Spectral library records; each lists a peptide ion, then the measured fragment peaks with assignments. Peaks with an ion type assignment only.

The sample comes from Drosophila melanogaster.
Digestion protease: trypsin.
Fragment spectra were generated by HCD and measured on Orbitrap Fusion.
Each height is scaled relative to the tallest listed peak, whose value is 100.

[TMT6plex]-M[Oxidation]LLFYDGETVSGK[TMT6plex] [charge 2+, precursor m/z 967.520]
230.170	100	cleaved tag
376.275	22	y1
377.205	19	b1
426.291	41	b2-64
433.297	24	y2
462.294	5	a2
490.289	11	b2
520.328	39	y3
539.375	43	b3-64
603.373	11	b3
619.397	14	y4
686.443	26	b4-64
720.445	16	y5
750.442	4	b4
849.503	6	b5-64
906.509	42	y7
935.521	34	precursor-64^2
936.023	72	precursor-64^2 isotope
964.534	26	b6-64
1021.535	16	y8
1150.596	8	b8-64
1184.598	15	y9
1251.643	5	b9-64
1252.646	6	b9-64 isotope
1331.665	12	y10
1332.669	13	y10 isotope
1444.752	4	y11
Probability: 99%